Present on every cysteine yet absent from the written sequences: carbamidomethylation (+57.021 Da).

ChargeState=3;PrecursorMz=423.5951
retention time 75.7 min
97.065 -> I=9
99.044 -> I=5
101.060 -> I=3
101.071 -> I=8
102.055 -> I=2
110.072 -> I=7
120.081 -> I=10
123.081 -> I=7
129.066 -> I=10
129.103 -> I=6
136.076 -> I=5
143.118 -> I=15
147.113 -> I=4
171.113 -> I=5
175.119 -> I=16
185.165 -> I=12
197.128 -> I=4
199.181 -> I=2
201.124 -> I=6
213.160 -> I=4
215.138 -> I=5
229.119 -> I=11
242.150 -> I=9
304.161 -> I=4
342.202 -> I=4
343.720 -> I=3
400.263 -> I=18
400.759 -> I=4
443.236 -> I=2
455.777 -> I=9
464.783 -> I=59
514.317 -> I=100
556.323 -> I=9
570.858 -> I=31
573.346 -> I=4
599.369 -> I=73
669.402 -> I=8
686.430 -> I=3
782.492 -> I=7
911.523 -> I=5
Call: AGLVELLLRER
Confidence: 0.99
Modifications: none; Cleavages seen: 9 of 10; Protein: Beta-2-syntrophin (SNTB2, Q13425); Location: 25-35; Organism: Homo sapiens; Neutral mass: 1267.763 Da; Residues the ladder does not order: L8-R9
Assigned peaks:
97.065 -> I=9 = n/a
99.044 -> I=5 = n/a
101.060 -> I=3 = n/a
101.071 -> I=8 = a2
102.055 -> I=2 = immonium E
110.072 -> I=7 = n/a
120.081 -> I=10 = n/a
123.081 -> I=7 = n/a
129.066 -> I=10 = b2
129.103 -> I=6 = n/a
136.076 -> I=5 = n/a
143.118 -> I=15 = int GL-CO
147.113 -> I=4 = n/a
171.113 -> I=5 = int GL
175.119 -> I=16 = y1
185.165 -> I=12 = int LV-CO
197.128 -> I=4 = n/a
199.181 -> I=2 = n/a
201.124 -> I=6 = int VE-CO
213.160 -> I=4 = int LV
215.138 -> I=5 = n/a
229.119 -> I=11 = int VE
242.150 -> I=9 = b3
304.161 -> I=4 = y2
342.202 -> I=4 = int LVE
343.720 -> I=3 = y5^2
400.263 -> I=18 = y6^2
400.759 -> I=4 = n/a
443.236 -> I=2 = y3-NH3
455.777 -> I=9 = y7-H2O^2
464.783 -> I=59 = y7^2
514.317 -> I=100 = y8^2
556.323 -> I=9 = y4-NH3
570.858 -> I=31 = y9^2
573.346 -> I=4 = y4
599.369 -> I=73 = y10^2
669.402 -> I=8 = y5-NH3
686.430 -> I=3 = y5
782.492 -> I=7 = y6-NH3
911.523 -> I=5 = y7-NH3

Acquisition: The sample under study is from Homo sapiens. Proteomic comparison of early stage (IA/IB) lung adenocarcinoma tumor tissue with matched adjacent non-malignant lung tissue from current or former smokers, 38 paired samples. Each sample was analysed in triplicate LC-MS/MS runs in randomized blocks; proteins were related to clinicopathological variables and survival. Sample conditions: material: lung tissue; clinical group: lung adenocarcinoma tumor; method: nanoLC-MS/MS, Q Exactive Plus, data-dependent, label-free. Cleavage enzyme: trypsin. The experiment used HCD for fragmentation.